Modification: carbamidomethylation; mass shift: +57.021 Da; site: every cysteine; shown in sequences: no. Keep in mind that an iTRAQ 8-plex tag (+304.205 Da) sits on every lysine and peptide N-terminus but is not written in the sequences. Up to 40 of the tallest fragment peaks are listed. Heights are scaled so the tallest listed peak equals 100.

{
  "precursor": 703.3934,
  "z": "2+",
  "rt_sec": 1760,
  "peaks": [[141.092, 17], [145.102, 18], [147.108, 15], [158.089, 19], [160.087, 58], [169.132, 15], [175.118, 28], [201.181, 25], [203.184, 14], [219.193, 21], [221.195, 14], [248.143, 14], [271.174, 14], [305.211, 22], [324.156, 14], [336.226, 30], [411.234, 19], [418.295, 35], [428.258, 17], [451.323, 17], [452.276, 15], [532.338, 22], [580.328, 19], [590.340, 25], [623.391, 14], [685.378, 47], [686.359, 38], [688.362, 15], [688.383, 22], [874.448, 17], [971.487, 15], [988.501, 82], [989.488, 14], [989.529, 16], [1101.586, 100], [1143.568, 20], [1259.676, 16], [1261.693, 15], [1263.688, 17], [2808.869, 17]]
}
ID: INWGQSQLR (98%)
Modifications: only the fixed ones; Calculated mass: 1404.7781 Da; Intensity explained: 23%; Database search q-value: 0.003; Observed mass: 1404.772 Da; Order not shown by the fragments: W3-L8
Assigned peaks: 175.118 = y1 +R, 874.448 = y7, 988.501 = y8 +N, 418.295 = b1 +I, 532.338 = b2 +N, 271.174 = y2-NH3, 305.211 = whole tag

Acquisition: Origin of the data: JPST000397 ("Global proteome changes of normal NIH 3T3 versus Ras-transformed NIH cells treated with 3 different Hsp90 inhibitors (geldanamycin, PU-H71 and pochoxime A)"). This sample is of Mus musculus origin. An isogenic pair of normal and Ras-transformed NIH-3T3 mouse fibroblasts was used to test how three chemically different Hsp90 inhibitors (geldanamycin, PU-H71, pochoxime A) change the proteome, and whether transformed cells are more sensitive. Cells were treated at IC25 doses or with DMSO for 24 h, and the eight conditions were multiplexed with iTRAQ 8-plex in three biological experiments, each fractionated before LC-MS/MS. Digestion enzyme: trypsin. Which instrument? TripleTOF 5600.